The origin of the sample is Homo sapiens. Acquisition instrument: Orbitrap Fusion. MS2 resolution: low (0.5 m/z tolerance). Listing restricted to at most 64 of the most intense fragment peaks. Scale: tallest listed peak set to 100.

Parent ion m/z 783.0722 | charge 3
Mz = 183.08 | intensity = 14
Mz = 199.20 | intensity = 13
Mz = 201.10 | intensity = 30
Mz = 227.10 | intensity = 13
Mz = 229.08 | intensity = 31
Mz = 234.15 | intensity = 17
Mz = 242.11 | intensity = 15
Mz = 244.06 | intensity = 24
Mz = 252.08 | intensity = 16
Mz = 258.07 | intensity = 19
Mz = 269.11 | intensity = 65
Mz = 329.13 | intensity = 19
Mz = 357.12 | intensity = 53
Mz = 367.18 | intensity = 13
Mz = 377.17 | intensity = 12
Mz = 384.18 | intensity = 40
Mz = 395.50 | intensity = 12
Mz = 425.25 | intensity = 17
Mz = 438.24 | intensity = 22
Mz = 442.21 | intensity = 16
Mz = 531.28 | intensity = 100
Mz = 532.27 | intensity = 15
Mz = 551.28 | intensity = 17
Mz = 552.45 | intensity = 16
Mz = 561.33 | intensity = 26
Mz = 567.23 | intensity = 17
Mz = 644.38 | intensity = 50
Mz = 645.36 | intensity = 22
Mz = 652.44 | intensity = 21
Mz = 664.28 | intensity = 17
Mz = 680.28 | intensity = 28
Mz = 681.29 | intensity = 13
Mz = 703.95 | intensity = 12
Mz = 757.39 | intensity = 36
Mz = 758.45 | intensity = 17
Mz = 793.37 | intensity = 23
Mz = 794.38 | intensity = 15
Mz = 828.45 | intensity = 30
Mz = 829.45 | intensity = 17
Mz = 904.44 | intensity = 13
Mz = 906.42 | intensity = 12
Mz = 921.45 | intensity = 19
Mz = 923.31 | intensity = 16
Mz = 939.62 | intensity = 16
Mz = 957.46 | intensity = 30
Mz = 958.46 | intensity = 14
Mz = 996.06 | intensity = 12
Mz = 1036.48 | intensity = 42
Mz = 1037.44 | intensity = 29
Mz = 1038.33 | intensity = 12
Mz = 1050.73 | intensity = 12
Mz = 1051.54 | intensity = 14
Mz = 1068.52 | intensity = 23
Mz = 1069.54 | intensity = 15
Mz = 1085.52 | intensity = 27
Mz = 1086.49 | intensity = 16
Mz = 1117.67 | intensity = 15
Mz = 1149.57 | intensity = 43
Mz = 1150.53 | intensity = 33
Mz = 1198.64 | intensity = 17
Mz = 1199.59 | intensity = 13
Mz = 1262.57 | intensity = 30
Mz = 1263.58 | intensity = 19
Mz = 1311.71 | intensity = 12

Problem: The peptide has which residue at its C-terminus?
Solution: Lysine, written K.

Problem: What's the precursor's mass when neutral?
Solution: 2346.195 Da, i.e. (m/z − 1.00728) × 3.

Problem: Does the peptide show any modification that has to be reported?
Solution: Yes, the peptide carries a heavy SILAC label on K20.

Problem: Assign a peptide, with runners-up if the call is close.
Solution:
1. IDQLEGDHQLIQEALIFDNK(+8) | 0.99

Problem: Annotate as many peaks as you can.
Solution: 201.10 (a2+), 229.08 (b2+), 252.08 (y2-NH3+), 269.11 (y2+), 329.13 (a3+), 357.12 (b3+), 367.18 (y3-NH3+), 384.18 (y3+), 442.21 (a4+), 531.28 (y4+), 532.27 (y4+ iso1), 644.38 (y5+), 645.36 (y5+ iso1), 757.39 (y6+), 758.45 (y6+ iso1), 828.45 (y7+), 829.45 (y7+ iso1), 939.62 (y16++), 957.46 (y8+), 958.46 (y8+ iso1), 996.06 (y17++), 1036.48 (b9+), 1037.44 (b9+ iso1), 1068.52 (y9-NH3+), 1069.54 (y9-NH3+ iso1), 1085.52 (y9+), 1086.49 (y9+ iso1), 1117.67 (y19++), 1149.57 (b10+), 1150.53 (b10+ iso1), 1198.64 (y10+), 1199.59 (y10+ iso1), 1262.57 (b11+), 1263.58 (b11+ iso1), 1311.71 (y11+)

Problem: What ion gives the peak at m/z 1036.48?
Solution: The ion b9+ gives the peak at m/z 1036.48; it corresponds to the first 9 residues (IDQLEGDHQ), charge 1+.

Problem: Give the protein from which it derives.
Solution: Alpha-actinin-1 (ACTN1, P12814), residues 685 to 704.

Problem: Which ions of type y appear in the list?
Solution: y2, y3, y4, y5, y6, y7, y8, y9, y10, y11, y16, y17 and y19.